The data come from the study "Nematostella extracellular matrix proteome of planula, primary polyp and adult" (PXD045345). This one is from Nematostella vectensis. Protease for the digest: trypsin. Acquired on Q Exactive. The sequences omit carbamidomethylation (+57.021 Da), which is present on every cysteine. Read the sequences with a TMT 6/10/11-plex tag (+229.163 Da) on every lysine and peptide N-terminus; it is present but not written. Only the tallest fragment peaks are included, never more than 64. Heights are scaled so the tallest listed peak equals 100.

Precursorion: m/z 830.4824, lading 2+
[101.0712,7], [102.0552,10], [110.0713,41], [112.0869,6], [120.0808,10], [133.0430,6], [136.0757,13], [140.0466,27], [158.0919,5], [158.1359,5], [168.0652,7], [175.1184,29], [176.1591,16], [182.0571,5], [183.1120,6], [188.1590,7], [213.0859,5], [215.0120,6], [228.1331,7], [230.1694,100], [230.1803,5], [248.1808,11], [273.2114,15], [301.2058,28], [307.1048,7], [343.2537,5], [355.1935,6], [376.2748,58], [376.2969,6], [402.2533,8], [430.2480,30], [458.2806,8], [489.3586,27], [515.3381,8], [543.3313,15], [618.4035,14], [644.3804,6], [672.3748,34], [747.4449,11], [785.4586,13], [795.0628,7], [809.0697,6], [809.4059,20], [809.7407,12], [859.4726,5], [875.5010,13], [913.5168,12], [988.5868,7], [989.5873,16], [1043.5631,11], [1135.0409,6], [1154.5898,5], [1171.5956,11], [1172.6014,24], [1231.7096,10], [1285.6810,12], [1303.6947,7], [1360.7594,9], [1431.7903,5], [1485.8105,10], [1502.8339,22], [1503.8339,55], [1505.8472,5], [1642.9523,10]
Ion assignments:
- intact tag, 230.1694
- y1, 376.2748
- b4, 672.3748
- b2, 430.2480
- b1, 301.2058
- y2, 489.3586
- b3, 543.3313
- a1, 273.2114
- y3, 618.4035
- b5, 785.4586
- y5, 875.5010
- b6, 913.5168
- b8, 1171.5956
- y4, 747.4449
- immonium E, 102.0552
- a2, 402.2533
- a3, 515.3381
- y6, 988.5868
- immonium Q, 101.0712
- a4, 644.3804
Ranking:
1. AELELQEEIK: confident, 99%
PTMs: only the fixed ones | Molecular formula: C68[13C]8H128N14[15N]2O24 | Calculated monoisotopic mass: 1658.9496 Da | Precursor mass error: +0.4 ppm | Bond coverage: 9 of 9 | Source protein: Stalled ribosome sensor GCN1-like N-terminal domain-containing protein (NEMVEDRAFT_v1g20230, A7SAH2) | Protein positions: 712-721 | Protein's organism: Nematostella vectensis | Neutral mass: 1658.950 Da